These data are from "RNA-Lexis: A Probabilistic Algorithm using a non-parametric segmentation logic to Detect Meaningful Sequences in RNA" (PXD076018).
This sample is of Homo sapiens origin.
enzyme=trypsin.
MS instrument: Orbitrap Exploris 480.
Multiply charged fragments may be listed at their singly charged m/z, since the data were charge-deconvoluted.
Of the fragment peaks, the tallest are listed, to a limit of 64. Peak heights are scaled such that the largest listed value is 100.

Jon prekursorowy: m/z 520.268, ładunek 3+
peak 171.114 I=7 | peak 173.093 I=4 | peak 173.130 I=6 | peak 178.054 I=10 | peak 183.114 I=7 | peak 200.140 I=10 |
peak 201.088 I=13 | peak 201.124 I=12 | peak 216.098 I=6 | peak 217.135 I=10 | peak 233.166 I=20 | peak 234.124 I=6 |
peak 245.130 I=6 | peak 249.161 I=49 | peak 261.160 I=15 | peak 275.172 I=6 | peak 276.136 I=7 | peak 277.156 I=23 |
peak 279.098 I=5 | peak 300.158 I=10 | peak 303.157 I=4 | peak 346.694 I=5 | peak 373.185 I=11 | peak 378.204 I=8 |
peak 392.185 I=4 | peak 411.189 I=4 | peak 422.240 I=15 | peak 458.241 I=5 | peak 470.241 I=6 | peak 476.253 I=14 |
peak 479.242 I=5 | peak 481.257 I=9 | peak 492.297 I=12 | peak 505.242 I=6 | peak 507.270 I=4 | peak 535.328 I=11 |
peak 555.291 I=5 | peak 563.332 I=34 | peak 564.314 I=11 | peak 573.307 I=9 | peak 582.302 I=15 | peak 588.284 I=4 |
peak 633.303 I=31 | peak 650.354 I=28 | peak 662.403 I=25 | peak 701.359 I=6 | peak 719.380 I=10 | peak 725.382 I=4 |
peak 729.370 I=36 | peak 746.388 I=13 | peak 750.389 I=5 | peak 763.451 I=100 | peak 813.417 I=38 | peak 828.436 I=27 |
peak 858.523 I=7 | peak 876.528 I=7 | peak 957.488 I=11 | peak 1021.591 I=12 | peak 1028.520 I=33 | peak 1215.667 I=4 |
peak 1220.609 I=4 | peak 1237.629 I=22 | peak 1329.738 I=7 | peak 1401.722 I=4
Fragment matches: 275.172 -> y2+ +QK, 422.240 -> y3+ +F, 535.328 -> y4+ +I, 650.354 -> y5+ +D, 813.417 -> y6+ +Y, 505.242 -> b4+, 633.303 -> b5+ +Q, 746.388 -> b6+ +I, 373.185 -> b3-NH3+, 392.185 -> IYD internal
Best hit: GFK(+57.02)DQIYDIFQK
Est. probability: 0.35
Could also be: (+57.02)-GFKDQIYDIFQK (confidence 0.25); GFKD(+57.02)QIYDIFQK (confidence 0.05)
Measured neutral mass: 1557.782 Da